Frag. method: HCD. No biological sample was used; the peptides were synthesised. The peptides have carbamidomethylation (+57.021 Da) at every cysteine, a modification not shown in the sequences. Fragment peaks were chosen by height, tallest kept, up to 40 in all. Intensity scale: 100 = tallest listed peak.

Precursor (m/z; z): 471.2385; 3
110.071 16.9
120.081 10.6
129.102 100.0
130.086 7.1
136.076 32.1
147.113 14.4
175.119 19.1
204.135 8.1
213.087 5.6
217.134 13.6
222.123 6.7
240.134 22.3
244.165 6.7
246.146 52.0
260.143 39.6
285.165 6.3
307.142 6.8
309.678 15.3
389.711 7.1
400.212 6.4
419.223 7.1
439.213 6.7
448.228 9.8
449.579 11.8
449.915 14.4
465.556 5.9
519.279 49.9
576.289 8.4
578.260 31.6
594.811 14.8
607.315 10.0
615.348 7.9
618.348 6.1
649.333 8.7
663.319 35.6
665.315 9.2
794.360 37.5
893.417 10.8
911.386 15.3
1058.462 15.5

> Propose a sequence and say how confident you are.
RQPHVMSQWSR (very high)

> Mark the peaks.
y1	175.119
y3	448.228
y4	576.289
y5	663.319
y6	794.360
y7	893.417
b2	285.165
b4	519.279
b4 2+	260.143
b5	618.348
b5 2+	309.678
precursor-NH3 3+	465.556
immonium H	110.071

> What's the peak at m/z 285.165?
The signal at m/z 285.165 corresponds to b2, namely the first 2 residues (RQ), charge 1+.

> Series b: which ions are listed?
b2, b4 and b5.

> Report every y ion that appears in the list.
y1, y3, y4, y5, y6 and y7.